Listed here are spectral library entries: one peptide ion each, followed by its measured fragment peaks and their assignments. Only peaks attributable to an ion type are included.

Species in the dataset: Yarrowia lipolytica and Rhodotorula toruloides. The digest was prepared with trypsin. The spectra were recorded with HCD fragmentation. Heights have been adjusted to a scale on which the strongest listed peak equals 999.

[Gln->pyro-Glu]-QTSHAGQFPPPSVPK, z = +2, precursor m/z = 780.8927
1. 110.070; 96 (immonium H)
2. 120.079; 69 (immonium F)
3. 129.102; 126 (y1-H2O)
4. 147.112; 75 (y1)
5. 226.154; 107 (y2-H2O)
6. 244.164; 928 (y2)
7. 343.235; 78 (y3)
8. 409.182; 168 (a4)
9. 437.176; 280 (b4)
10. 478.263; 141 (int. PPPSV)
11. 508.214; 283 (b5)
12. 565.233; 106 (b6)
13. 624.368; 189 (y6)
14. 693.294; 368 (b7)
15. 721.424; 672 (y7)
16. 812.371; 125 (a8)
17. 840.362; 999 (b8)
18. 868.489; 191 (y8)
19. 937.416; 190 (b9)
20. 1053.572; 220 (y10)
21. 1124.602; 143 (y11)
22. 1299.608; 168 (b13-H2O)
23. 1317.621; 385 (b13)
Probability: 99%

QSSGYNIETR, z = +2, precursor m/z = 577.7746
1. 136.075; 263 (immonium Y)
2. 175.118; 152 (y1)
3. 188.102; 95 (a2)
4. 198.087; 135 (b2-H2O)
5. 199.072; 48 (b2-NH3)
6. 216.097; 74 (b2)
7. 259.139; 39 (y2-NH3)
8. 276.167; 306 (y2)
9. 342.142; 38 (b4-H2O)
10. 343.126; 126 (b4-NH3)
11. 405.210; 301 (y3)
12. 518.296; 210 (y4)
13. 568.773; 999 (prec-H2O²⁺)
14. 615.314; 104 (y5-NH3)
15. 620.244; 34 (b6-NH3)
16. 632.340; 533 (y5)
17. 795.405; 145 (y6)
18. 852.428; 303 (y7)
19. 861.375; 62 (b8-H2O)
20. 939.461; 581 (y8)
21. 1026.494; 183 (y9)
Probability: 99%

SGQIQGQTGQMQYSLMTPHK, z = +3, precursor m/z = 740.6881
1. 145.059; 225 (b2)
2. 273.118; 999 (b3)
3. 284.169; 262 (y2)
4. 381.224; 725 (y3)
5. 613.317; 297 (y5)
6. 726.389; 303 (y6)
7. 813.425; 610 (y7)
8. 853.918; 292 (y15²⁺)
9. 908.922; 294 (y16-H2O²⁺)
10. 976.497; 767 (y8)
11. 1104.542; 350 (y9)
12. 1235.597; 253 (y10)
Probability: 99%

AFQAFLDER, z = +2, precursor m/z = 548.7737
1. 120.080; 449 (immonium F)
2. 172.108; 32 (int. QA-CO)
3. 175.119; 123 (y1)
4. 191.118; 650 (a2)
5. 200.103; 63 (int. QA)
6. 219.113; 248 (b2)
7. 276.135; 85 (int. FQ)
8. 304.162; 464 (y2)
9. 330.143; 37 (b3-NH3)
10. 340.175; 43 (y5²⁺)
11. 347.172; 295 (b3)
12. 418.208; 142 (b4)
13. 419.188; 215 (y3)
14. 430.717; 435 (y7-H2O²⁺)
15. 439.721; 52 (y7²⁺)
16. 504.743; 40 (y8-NH3²⁺)
17. 513.258; 48 (y8²⁺)
18. 532.273; 256 (y4)
19. 565.276; 26 (b5)
20. 679.342; 615 (y5)
21. 750.378; 999 (y6)
22. 860.424; 48 (y7-H2O)
23. 861.410; 250 (y7-NH3)
24. 878.436; 602 (y7)
Probability: 99%

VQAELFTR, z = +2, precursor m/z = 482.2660
1. 175.118; 29 (y1)
2. 200.138; 20 (a2)
3. 211.107; 110 (b2-NH3)
4. 228.133; 231 (b2)
5. 259.139; 12 (y2-NH3)
6. 276.165; 36 (y2)
7. 299.170; 40 (b3)
8. 314.170; 12 (int. AEL)
9. 406.208; 11 (y3-NH3)
10. 423.234; 93 (y3)
11. 423.726; 175 (y7-H2O²⁺)
12. 424.222; 11 (y7-NH3²⁺)
13. 432.732; 26 (y7²⁺)
14. 473.752; 14 (prec-NH3²⁺)
15. 536.318; 120 (y4)
16. 647.351; 12 (y5-H2O)
17. 665.361; 161 (y5)
18. 736.398; 999 (y6)
19. 847.430; 158 (y7-NH3)
20. 864.456; 94 (y7)
Probability: 99%